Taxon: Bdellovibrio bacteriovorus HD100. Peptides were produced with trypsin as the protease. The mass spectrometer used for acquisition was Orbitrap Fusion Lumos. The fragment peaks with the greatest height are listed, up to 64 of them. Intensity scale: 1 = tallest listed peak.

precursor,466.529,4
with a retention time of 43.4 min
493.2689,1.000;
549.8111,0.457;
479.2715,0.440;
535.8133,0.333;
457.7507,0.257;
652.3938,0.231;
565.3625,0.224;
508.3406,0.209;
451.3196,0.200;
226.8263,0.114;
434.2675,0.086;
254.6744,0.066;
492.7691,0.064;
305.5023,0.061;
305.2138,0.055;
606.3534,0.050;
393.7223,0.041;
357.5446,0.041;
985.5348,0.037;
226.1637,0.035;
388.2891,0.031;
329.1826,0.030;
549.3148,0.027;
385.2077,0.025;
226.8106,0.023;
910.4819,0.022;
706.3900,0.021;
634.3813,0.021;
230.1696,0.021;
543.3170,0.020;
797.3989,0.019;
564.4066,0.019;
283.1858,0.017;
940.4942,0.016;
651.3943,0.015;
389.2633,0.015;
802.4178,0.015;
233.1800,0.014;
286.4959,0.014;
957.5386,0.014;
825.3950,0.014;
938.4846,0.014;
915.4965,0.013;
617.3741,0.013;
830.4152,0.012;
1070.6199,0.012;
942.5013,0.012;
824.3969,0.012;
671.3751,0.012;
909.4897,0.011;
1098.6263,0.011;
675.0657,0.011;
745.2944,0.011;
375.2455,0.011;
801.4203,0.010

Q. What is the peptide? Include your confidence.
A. (tmtpro)-RMGHAGAIISGGK(tmtpro)
Reliability: very strong

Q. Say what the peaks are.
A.
ion	m/z
y1^2+	226.1637
y2^2+	254.6744
y3^2+	283.1858
b5^3+	286.4959
tag ion	305.2138
b6^3+	305.5023
b7^3+	329.1826
b4-NH3^2+	385.2077
b4^2+	393.7223
y1	451.3196
b6^2+	457.7507
b7^2+	493.2689
y2	508.3406
b8^2+	549.8111
y3	565.3625
b9^2+	606.3534
y4-H2O	634.3813
y4	652.3938
a7	957.5386
b7	985.5348

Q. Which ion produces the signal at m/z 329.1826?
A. The peak at m/z 329.1826 comes from b7^3+, that is, the first 7 residues (RMGHAGA), charge 3+.

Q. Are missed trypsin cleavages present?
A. 1; cleavage was missed after R1.

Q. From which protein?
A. Succinate--CoA ligase [ADP-forming] subunit alpha (sucD, Q6MGW0), residues 244 to 256.

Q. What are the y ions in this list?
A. y1, y2, y3 and y4.